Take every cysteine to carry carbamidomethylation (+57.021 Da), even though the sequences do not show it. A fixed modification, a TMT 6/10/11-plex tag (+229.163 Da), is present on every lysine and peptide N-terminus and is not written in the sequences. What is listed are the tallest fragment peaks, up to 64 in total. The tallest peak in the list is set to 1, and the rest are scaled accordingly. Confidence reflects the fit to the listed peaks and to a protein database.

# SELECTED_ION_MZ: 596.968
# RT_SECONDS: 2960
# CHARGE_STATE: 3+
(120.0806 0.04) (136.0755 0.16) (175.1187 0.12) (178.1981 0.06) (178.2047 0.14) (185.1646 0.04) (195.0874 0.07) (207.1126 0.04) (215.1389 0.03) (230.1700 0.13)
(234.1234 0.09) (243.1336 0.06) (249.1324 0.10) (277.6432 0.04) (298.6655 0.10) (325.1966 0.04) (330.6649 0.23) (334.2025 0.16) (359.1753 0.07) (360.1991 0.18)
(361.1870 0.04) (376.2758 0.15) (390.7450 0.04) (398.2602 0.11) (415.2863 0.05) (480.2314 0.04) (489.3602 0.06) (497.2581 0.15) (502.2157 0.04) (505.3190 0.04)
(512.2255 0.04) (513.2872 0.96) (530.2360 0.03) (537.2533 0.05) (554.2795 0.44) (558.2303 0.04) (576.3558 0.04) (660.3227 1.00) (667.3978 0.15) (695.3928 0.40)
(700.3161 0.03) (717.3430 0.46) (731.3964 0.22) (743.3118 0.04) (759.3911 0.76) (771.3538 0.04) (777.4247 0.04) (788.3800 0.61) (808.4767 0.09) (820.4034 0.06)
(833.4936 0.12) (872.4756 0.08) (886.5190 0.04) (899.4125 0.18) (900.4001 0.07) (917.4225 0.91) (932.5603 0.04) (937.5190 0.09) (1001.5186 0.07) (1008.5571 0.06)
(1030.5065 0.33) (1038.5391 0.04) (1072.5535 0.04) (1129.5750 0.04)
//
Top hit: PADM(+15.99)VIEAYGHGQR, probability 99%
Calculated mass: 1787.8828 Da
Share of listed intensity explained: 80%
Bond coverage: 11 of 13
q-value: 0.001
Protein's organism: Mus musculus
Residues whose order the peaks leave open: P1-A2, G12-Q13
Identified fragments: 136.0755 = Imm-Y, 175.1187 = y1, 195.0874 = int(GH), 215.1389 = int(IE-CO), 230.1700 = whole tag, 243.1336 = int(IE), 249.1324 = y4 2+, 277.6432 = y5 2+, 359.1753 = y6 2+, 360.1991 = y3, 398.2602 = b2, 480.2314 = y4-NH3, 497.2581 = y4, 513.2872 = b3, 537.2533 = y5-NH3, 554.2795 = y5, 660.3227 = b4, 695.3928 = b5-CH4SO, 700.3161 = y6-NH3, 717.3430 = y6, 731.3964 = a5, 759.3911 = b5, 771.3538 = y7-NH3, 788.3800 = y7, 808.4767 = b6-CH4SO, 872.4756 = b6, 899.4125 = y8-H2O, 900.4001 = y8-NH3, 917.4225 = y8, 937.5190 = b7-CH4SO, 1001.5186 = b7, 1008.5571 = b8-CH4SO, 1030.5065 = y9, 1072.5535 = b8, 1129.5750 = y10

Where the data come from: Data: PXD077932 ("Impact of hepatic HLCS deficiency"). The sample analysed here came from Mus musculus. Conditions of this sample: run type: fraction series; material: liver; genotype: Hlcs floxed; time: 24 h fasted; tmt mix: eGFP-injected control and iCre-injected Hlcs liver knockout; fraction: 19. The protein sample was treated with trypsin for digestion. Instrument = Orbitrap Fusion Lumos; fragmentation = HCD.